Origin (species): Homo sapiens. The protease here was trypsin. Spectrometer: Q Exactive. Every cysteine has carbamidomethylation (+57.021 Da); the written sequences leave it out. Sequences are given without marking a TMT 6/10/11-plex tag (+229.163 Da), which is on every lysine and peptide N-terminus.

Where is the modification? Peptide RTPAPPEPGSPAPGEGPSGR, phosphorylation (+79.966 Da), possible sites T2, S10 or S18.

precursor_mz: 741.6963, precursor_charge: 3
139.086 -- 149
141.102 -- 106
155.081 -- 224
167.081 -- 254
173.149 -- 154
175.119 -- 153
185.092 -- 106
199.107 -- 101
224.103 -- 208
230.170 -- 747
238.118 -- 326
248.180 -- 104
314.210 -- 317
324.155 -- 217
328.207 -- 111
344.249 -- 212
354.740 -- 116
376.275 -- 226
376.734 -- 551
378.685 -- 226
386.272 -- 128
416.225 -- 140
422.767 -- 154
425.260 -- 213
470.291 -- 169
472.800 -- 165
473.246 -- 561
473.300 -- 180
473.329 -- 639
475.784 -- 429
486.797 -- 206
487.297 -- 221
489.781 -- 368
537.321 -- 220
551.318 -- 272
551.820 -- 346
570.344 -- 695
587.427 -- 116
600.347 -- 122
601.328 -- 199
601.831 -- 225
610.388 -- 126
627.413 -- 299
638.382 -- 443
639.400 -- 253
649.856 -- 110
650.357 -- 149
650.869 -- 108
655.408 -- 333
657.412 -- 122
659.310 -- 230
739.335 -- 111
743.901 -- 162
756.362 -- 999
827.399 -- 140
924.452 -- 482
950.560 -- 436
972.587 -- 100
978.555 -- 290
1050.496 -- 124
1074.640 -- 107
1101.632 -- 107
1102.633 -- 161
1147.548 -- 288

S10 is the modified position, so the peptide reads RTPAPPEPGS[Phospho]PAPGEGPSGR. Take b5^2 at 376.734, b7^2 at 489.781 and b4 at 655.408: this evidence fits S10 and not T2. For y5 at 473.246, y8 at 756.362 and y10 at 924.452, S10 gives a match and placement on S18 gives none.

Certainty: 99%
Identified fragments: y1 = 175.119 | cleaved tag = 230.170 | int. PPE = 324.155 | b4^2 = 328.207 | b5^2 = 376.734 | y8^2 = 378.685 | b1 = 386.272 | y4 = 416.225 | b6^2 = 425.260 | b2-NH3 = 470.291 | y5 = 473.246 | b7^2 = 489.781 | b10-H3PO4^2 = 601.328 | b10-H3PO4^2+i = 601.831 | a4 = 627.413 | b4-NH3 = 638.382 | b11-H3PO4^2 = 649.856 | b11-H3PO4^2+i = 650.357 | b4 = 655.408 | y7 = 659.310 | y8-NH3 = 739.335 | y8 = 756.362 | y9 = 827.399 | y10 = 924.452 | a7 = 950.560 | b7 = 978.555 | y12-H3PO4 = 1050.496 | y13-H3PO4 = 1147.548